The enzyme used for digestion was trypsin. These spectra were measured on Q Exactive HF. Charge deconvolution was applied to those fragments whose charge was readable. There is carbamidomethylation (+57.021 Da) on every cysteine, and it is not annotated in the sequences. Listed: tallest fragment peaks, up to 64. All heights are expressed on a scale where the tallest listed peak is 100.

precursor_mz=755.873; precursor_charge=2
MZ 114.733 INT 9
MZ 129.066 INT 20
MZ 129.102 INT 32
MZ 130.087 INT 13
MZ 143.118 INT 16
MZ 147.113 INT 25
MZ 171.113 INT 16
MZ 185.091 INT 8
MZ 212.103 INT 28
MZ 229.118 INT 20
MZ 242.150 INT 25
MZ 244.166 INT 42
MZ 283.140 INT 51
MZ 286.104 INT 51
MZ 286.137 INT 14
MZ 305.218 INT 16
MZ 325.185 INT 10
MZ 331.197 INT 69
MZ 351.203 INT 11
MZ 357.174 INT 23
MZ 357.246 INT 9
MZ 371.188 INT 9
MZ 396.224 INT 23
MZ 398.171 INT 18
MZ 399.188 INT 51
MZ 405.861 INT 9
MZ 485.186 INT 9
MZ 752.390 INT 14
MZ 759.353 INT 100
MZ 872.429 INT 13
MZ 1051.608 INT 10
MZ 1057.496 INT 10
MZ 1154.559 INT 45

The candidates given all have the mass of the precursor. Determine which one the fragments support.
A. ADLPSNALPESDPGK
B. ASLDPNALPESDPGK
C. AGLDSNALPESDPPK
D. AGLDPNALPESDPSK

It is D, AGLDPNALPESDPSK. Matched ions (b and y): 1 for A, 1 for B, 6 for C and 10 for D.

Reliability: very strong, 99%
What each peak is: 147.113: y1; 331.197: y3; 759.353: y7; 872.429: y8; 1057.496: y10; 1154.559: y11; 129.066: b2; 242.150: b3; 357.174: b4; 752.390: b8; 129.102: y1-H2O; 130.087: y1-NH3; 143.118: int GL-CO; 171.113: int GL; 185.091: int PS; 212.103: int PN; 229.118: int LD; 283.140: int PNA; 286.137: int GLD; 396.224: int PNAL